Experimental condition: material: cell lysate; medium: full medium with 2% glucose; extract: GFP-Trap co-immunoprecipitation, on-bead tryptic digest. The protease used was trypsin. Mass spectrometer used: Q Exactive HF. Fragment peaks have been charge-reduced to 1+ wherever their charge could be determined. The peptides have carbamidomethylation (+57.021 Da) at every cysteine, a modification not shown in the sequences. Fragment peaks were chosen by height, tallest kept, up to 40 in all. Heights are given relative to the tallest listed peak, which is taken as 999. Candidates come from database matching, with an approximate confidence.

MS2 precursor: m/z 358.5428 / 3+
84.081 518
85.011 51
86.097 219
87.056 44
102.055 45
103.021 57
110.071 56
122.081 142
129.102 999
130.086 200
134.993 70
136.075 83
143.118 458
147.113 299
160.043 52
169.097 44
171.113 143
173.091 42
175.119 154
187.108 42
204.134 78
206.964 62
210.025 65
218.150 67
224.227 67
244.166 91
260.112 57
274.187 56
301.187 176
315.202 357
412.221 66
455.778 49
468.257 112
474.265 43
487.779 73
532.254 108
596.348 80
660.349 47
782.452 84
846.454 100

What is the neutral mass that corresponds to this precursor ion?
1072.607 Da; that is (m/z − 1.00728) times 3.

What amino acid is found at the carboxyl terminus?
The residue is lysine (K).

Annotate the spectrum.
y1 = 147.113 | y2 = 218.150 | y3 = 315.202 | y7 = 846.454 | y8 2+ = 487.779 | y1-H2O = 129.102 | y1-NH3 = 130.086 | y4-H2O = 412.221 | y7-CH4SO = 782.452 | y8-CH4SO 2+ = 455.778 | internal-IM[Oxidation]RD = 532.254 | imm. K-NH3 = 84.081 | imm. L/I = 86.097

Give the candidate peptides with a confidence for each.
VKIM[Oxidation]RDPAK
Assignment confidence: 99%
Also possible: none close

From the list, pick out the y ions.
y1, y2, y3, y7 and y8.

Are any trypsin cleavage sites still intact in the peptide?
2 (after K2 and R5).

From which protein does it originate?
Small ribosomal subunit protein uS3 (RPS3, P05750, Saccharomyces cerevisiae), residues 186 to 194.

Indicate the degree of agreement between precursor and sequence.
Theoretical m/z 358.5427; mass error +0.3 ppm.